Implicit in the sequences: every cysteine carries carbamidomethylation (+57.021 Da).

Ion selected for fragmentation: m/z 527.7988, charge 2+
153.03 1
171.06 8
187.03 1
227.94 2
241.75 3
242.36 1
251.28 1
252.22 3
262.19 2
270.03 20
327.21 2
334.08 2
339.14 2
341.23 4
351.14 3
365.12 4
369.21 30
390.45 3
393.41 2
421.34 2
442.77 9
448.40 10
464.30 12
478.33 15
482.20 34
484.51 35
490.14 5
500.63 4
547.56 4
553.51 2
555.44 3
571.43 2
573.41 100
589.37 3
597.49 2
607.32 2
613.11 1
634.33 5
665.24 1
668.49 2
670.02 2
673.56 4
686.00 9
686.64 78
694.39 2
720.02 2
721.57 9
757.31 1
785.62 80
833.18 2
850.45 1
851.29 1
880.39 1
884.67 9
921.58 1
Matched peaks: 573.41 is y6; 686.64 is y7 +L; 785.62 is y8 +V; 393.41 is y8^2; 884.67 is y9 +V; 442.77 is y9^2; 478.33 is y10^2 +A; 171.06 is b2 +[+42.0106]-GA; 270.03 is b3 +V; 369.21 is b4 +V; 482.20 is b5 +L; 555.44 is y6-H2O; 252.22 is b3-H2O; 351.14 is b4-H2O; 464.30 is b5-H2O; 341.23 is a4
Candidate: [+42.0106]-GAVVLPNGTGK (75%)

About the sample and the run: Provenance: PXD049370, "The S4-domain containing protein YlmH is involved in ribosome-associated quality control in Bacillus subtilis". Origin (species): Bacillus subtilis subsp. subtilis str. 168. Conditions of this sample: strain: 168; material: cells; medium: LB; extract: anti-FLAG affinity pull-down, in-gel tryptic digest. The enzyme used for digestion was trypsin. For these measurements the instrument was Q Exactive Plus. Low-resolution MS/MS; allow 0.5 m/z on fragment masses.